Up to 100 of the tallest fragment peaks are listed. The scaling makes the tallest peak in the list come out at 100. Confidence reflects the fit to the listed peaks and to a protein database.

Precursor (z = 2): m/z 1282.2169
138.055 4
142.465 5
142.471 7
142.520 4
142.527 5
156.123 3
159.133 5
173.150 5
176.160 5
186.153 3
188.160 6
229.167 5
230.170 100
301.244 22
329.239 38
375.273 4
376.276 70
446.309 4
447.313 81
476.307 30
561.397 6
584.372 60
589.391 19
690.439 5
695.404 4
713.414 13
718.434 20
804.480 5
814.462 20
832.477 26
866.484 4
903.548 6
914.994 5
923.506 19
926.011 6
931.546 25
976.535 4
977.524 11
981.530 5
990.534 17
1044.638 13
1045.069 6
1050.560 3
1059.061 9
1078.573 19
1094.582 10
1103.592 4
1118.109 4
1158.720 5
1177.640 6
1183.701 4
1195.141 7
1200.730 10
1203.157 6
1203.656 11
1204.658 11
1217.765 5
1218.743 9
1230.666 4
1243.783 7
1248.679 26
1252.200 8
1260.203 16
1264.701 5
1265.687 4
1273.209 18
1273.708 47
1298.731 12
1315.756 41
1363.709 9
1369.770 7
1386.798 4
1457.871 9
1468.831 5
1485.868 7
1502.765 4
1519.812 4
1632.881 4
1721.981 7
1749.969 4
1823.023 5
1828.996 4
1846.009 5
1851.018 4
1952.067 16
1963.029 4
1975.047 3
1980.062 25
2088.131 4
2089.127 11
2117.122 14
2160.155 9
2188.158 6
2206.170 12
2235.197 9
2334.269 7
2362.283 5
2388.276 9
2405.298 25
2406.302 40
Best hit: [TMT6plex]-VFLENVIRDAVTYTEHAK[TMT6plex] (secure)
Elemental formula: C111[13C]8H189N27[15N]2O33; Calculated monoisotopic mass: 2562.4212 Da; Explained intensity: 78%; Measured neutral mass: 2562.419 Da; Residues whose order the peaks leave open: none
Interpreted peaks: y1 at 376.28, y2 at 447.31, y3 at 584.37, y4 at 713.41, y5 at 814.46, y6 at 977.52, y7 at 1078.57, y8 at 1177.64, y9 at 1248.68, y10 at 1363.71, y11 at 1519.81, y12 at 1632.88, y13++ at 866.48, y14 at 1846.01, y14++ at 923.51, y15 at 1975.05, y16 at 2088.13, y17 at 2235.20, y17++ at 1118.11, b1 at 329.24, b2 at 476.31, b3 at 589.39, b4 at 718.43, b5 at 832.48, b6 at 931.55, b7 at 1044.64, b8 at 1200.73, b9 at 1315.76, b10 at 1386.80, b11 at 1485.87, b13 at 1749.97, b14 at 1851.02, b14++ at 926.01, b15 at 1980.06, b15++ at 990.53, b16 at 2117.12, b16++ at 1059.06, b17 at 2188.16, b17++ at 1094.58, y4-H2O at 695.40, y9-H2O at 1230.67, y14-NH3++ at 914.99, b8-NH3 at 1183.70, b9-NH3 at 1298.73, b10-NH3 at 1369.77, b11-NH3 at 1468.83, b15-NH3 at 1963.03, b15-H2O++ at 981.53, b16-NH3++ at 1050.56, a1 at 301.24, a3 at 561.40, a4 at 690.44, a5 at 804.48, a6 at 903.55, a11 at 1457.87, a13 at 1721.98, a14 at 1823.02, a15 at 1952.07, a16 at 2089.13, a17 at 2160.16, precursor-H2O++ at 1273.21, precursor-NH3++ at 1273.71, intact tag at 230.17

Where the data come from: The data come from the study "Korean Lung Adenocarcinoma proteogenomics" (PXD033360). This one is from Homo sapiens. Cryo-pulverized tissue lysed in 8 M urea, reduced, alkylated, LysC/trypsin digested, TMT 10-plex labelled, high-pH reversed-phase fractionated (24 fractions), nanoLC C18 50 cm, 180 min gradient, Q Exactive DDA HCD. Experimental condition: material: lung tissue; clinical group: never-smoker lung adenocarcinoma without EGFR or ALK alteration; extract: tryptic peptides, high-pH reversed-phase fraction, global proteome; fraction: 22. Proteolytic enzyme: trypsin. Instrument: Q Exactive, HCD.